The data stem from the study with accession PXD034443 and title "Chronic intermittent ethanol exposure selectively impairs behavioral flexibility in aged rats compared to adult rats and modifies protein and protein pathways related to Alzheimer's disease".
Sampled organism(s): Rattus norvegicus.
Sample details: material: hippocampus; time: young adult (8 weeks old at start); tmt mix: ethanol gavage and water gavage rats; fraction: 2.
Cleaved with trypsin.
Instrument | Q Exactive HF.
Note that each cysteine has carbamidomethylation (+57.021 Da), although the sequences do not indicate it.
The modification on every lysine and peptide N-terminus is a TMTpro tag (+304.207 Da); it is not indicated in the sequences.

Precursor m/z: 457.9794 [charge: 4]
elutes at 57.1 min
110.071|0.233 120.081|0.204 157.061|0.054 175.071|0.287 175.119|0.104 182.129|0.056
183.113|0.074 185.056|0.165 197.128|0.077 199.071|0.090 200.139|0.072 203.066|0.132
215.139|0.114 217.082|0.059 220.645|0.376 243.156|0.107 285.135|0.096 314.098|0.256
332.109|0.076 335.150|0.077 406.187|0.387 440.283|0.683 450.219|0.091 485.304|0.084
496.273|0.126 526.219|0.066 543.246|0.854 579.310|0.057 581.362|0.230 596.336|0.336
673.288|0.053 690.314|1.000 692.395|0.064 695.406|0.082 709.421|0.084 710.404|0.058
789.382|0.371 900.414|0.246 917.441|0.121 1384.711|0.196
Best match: DSELYQVFHACR
Match probability: 99%
Also possible: none
Mods: only the fixed ones
Protein: Dihydropyrimidinase-related protein 5 (Dpysl5, Q9JHU0)
Taxon: Rattus norvegicus
Order taken from the database: D1-Y5
Interpreted peaks:
110.071|0.233(imm. H) 120.081|0.204(imm. F) 157.061|0.054(unassigned) 175.071|0.287(unassigned) 175.119|0.104(y1) 182.129|0.056(unassigned)
183.113|0.074(unassigned) 185.056|0.165(unassigned) 197.128|0.077(unassigned) 199.071|0.090(int SE-H2O) 200.139|0.072(unassigned) 203.066|0.132(unassigned)
215.139|0.114(unassigned) 217.082|0.059(int SE) 220.645|0.376(unassigned) 243.156|0.107(unassigned) 285.135|0.096(int FH) 314.098|0.256(unassigned)
332.109|0.076(unassigned) 335.150|0.077(y2) 406.187|0.387(y3) 440.283|0.683(unassigned) 450.219|0.091(unassigned) 485.304|0.084(unassigned)
496.273|0.126(unassigned) 526.219|0.066(y4-NH3) 543.246|0.854(y4) 579.310|0.057(unassigned) 581.362|0.230(unassigned) 596.336|0.336(unassigned)
673.288|0.053(y5-NH3) 690.314|1.000(y5) 692.395|0.064(unassigned) 695.406|0.082(unassigned) 709.421|0.084(unassigned) 710.404|0.058(unassigned)
789.382|0.371(y6) 900.414|0.246(y7-NH3) 917.441|0.121(y7) 1384.711|0.196(unassigned)